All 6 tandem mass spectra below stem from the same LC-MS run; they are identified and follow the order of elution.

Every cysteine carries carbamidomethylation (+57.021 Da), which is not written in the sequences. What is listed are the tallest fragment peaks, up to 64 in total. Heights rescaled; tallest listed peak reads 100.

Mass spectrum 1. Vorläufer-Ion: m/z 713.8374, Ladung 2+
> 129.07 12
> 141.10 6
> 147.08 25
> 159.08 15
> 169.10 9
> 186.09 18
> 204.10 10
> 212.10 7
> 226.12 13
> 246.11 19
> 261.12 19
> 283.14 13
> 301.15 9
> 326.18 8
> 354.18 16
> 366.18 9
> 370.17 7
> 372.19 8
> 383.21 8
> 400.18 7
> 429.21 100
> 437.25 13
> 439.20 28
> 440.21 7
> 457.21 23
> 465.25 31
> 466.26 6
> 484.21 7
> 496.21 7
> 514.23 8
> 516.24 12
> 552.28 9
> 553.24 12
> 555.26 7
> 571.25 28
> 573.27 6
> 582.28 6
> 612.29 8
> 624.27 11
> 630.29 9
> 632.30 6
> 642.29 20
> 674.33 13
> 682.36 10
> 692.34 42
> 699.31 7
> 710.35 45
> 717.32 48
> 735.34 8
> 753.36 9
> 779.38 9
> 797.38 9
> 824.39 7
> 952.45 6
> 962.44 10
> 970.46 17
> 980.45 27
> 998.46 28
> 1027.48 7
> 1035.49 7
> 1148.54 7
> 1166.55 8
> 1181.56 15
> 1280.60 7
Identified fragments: y2 147.08; y3 204.10; y4 261.12; y6 429.21; y7 516.24; y8 573.27; y9 630.29; y10 717.32; y13 970.46; y14 1027.48; y16 1181.56; b2 159.08; b3 246.11; b5 400.18; b6 457.21; b9 710.35; b10 797.38; b13 998.46; b15 1166.55; b17 1280.60; y2-H2O 129.07; y3-H2O 186.09; y8-H2O 555.26; y10-H2O 699.31; y13-H2O 952.45; b6-H2O 439.20; b9-H2O 692.34; b10-H2O 779.38; b13-H2O 980.45; b15-H2O 1148.54; a5 372.19; a9 682.36; int(PA-CO) 141.10; int(PA) 169.10; int(PGG) 212.10; int(PAG) 226.12; int(PAGG) 283.14; int(GVSG) 301.15; int(PAGGA) 354.18; int(PGGPG) 366.18; int(PGGPGV) 465.25
Match: TGSPGGPGVSGGSPAGGAG, 0.99
Error: +8.3 ppm
Bonds covered: 12 of 18

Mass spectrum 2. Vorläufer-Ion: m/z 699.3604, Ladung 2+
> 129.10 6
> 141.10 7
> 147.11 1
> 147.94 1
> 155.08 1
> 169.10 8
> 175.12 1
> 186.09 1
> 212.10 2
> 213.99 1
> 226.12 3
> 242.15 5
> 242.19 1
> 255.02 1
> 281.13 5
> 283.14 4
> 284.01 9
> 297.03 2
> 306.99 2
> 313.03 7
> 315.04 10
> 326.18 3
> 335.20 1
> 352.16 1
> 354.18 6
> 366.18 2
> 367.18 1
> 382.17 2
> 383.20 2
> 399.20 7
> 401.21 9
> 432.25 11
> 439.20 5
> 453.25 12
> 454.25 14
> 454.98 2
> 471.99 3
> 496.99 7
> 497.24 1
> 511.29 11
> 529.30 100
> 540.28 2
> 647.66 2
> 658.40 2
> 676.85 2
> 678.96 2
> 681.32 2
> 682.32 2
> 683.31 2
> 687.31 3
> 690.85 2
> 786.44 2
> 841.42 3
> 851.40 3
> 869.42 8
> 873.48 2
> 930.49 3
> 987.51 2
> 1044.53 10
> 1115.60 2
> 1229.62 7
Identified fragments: y1 147.11; y3 335.20; y4 432.25; y5 529.30; y8 786.44; y9 873.48; y10 930.49; y12 1044.53; y15 1229.62; b2 169.10; b3 226.12; b4 283.14; b5 354.18; b12 869.42; y1-H2O 129.10; y5-H2O 511.29; b12-H2O 851.40; a2 141.10; a5 326.18; a12 841.42; prec-NH3++ 690.85; int(AGG) 186.09
Match: PAGGAGGGSSGLPPSTK, 0.99
Error: +8.3 ppm
Bonds covered: 11 of 16

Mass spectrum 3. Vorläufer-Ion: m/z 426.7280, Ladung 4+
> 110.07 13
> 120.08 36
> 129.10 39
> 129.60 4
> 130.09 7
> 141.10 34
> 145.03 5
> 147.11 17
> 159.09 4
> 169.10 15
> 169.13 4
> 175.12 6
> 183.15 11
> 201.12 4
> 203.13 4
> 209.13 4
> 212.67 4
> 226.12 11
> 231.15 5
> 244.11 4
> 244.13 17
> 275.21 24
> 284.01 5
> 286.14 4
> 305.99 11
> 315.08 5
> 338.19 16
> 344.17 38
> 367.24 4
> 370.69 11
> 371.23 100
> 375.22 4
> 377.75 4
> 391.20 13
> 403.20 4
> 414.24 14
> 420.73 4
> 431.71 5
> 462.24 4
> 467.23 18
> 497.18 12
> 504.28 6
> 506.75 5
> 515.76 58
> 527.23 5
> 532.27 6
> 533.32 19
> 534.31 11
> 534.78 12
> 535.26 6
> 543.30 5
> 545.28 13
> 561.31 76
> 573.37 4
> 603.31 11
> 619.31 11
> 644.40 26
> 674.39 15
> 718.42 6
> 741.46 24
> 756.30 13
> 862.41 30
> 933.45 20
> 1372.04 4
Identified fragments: y1 147.11; y2 275.21; y4 504.28; y5 619.31; y6++ 403.20; y7 862.41; y7++ 431.71; y8 933.45; y8++ 467.23; y9++ 515.76; y9+++ 344.17; b2 244.13; b4 414.24; b5 561.31; b6 674.39; b10++ 543.30; y1-H2O 129.10; y1-NH3 130.09; y2-NH3++ 129.60; y9-H2O++ 506.75; b2-H2O 226.12; b10-NH3++ 534.78; int(PA-CO) 141.10; int(PA) 169.10; int(GW) 244.11; int(DAV) 286.14; int(PAGWD) 527.23; immonium F 120.08; immonium W 159.09
Match: KDAVFIPAGWDNDKK, 0.99
Error: +8.8 ppm
Bonds covered: 11 of 14

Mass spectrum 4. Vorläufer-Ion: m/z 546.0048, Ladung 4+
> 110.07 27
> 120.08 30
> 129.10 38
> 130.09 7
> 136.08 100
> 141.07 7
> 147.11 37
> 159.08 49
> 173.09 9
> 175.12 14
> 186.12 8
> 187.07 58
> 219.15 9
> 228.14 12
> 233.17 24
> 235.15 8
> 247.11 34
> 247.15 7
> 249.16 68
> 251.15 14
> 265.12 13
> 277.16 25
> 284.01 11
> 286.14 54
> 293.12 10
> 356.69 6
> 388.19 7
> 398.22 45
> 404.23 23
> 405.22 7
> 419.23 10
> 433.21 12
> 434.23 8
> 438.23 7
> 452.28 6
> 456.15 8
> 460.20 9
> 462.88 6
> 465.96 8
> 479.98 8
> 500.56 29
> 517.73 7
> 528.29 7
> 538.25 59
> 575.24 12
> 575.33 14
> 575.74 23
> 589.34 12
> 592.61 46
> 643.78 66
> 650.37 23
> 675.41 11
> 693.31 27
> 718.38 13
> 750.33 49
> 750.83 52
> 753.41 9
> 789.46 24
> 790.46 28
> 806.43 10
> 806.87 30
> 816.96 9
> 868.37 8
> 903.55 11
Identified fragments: y1 175.12; y3 404.23; y8++ 517.73; y9++ 575.24; y10++ 643.78; y11++ 693.31; y12++ 750.33; y12+++ 500.56; y13++ 806.87; y13+++ 538.25; y14+++ 592.61; b2 293.12; b3-H2O 388.19; a2 265.12; immonium H 110.07; immonium Y 136.08; y12++ iso1 750.83
Match: EYLYLNVHDEDRDDQTR, 0.99
Error: +6.0 ppm
Bonds covered: 10 of 16

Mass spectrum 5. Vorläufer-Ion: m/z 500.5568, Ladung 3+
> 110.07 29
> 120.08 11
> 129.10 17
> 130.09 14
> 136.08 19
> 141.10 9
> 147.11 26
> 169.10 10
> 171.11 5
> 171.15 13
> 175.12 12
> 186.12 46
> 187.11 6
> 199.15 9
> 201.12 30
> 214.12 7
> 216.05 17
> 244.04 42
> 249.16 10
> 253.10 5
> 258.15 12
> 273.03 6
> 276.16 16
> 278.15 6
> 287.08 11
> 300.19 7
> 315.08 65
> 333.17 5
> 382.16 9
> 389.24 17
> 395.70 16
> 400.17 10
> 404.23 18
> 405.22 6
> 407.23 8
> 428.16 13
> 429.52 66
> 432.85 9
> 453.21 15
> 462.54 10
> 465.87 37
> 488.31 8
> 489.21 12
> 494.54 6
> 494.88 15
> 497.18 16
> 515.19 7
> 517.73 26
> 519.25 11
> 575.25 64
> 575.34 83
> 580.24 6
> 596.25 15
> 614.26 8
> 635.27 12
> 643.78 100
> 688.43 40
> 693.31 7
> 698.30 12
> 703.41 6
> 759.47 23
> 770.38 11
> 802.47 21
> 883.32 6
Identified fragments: y1 175.12; y3 404.23; y4 519.25; y6++ 395.70; y7++ 453.21; y8++ 517.73; y9++ 575.25; y10++ 643.78; y10+++ 429.52; y11++ 693.31; y11+++ 462.54; b2 214.12; y10-NH3++ 635.27; b3-H2O 333.17; a2 186.12; prec-NH3+++ 494.88; immonium H 110.07
Match: NVHDEDRDDQTR, 0.99
Error: +5.9 ppm
Bonds covered: 9 of 11

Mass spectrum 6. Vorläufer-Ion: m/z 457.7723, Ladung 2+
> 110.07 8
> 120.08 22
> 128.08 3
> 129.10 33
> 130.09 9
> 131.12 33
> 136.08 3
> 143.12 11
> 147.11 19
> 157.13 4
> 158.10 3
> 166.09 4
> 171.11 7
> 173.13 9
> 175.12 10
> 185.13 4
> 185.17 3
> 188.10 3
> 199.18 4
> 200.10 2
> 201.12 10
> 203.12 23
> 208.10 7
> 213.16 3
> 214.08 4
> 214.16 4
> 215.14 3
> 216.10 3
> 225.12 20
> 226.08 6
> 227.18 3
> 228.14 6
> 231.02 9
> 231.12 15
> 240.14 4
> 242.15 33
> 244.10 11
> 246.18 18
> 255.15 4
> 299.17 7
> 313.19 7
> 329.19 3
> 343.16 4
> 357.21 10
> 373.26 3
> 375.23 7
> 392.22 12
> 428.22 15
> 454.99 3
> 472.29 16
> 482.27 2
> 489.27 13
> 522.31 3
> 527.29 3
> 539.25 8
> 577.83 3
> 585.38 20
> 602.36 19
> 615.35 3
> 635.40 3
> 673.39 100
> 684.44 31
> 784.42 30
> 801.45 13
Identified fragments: y1 147.11; y2 246.18; y3 375.23; y4 489.27; y5 602.36; y6 673.39; y7 801.45; b2 242.15; b3 313.19; y1-H2O 129.10; y1-NH3 130.09; y3-H2O 357.21; y7-NH3 784.42; y7-H2O++ 392.22; b2-NH3 225.12; b5-H2O 522.31; a2 214.16; int(AL-CO) 157.13; int(AL) 185.13; int(QA) 200.10; int(NE-CO) 216.10; int(NE-H2O) 226.08; int(LN) 228.14; int(NE) 244.10; int(ALN) 299.17; int(NEV) 343.16; int(ALNE) 428.22
Match: LQALNEVK, 0.99
Error: +7.4 ppm
Bonds covered: 7 of 7

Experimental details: Derived from Homo sapiens. Fragmentation was done with HCD.